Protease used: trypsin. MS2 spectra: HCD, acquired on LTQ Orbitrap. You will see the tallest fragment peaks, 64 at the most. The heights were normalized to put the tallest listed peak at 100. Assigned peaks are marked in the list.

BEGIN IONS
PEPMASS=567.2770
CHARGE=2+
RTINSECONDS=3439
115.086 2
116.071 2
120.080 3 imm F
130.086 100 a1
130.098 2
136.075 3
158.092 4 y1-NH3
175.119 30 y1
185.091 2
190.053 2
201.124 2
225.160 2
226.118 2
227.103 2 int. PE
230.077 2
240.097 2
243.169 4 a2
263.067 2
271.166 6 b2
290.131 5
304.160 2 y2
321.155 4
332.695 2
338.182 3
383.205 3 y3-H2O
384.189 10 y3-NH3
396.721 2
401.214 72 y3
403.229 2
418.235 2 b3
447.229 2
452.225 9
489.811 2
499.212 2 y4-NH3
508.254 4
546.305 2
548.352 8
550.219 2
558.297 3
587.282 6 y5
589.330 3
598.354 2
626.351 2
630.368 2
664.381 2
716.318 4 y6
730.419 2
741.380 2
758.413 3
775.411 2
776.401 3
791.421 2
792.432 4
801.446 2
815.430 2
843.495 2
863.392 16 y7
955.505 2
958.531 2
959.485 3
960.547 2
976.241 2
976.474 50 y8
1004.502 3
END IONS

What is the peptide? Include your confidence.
{"(me2)-ELFEADPER": "good, 90%"}

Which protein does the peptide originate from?
Glucose-6-phosphate isomerase (Gpi, P06745), residues 28 to 36 (shared; other genes: 1).

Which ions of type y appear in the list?
y1, y2, y3, y5, y6, y7 and y8.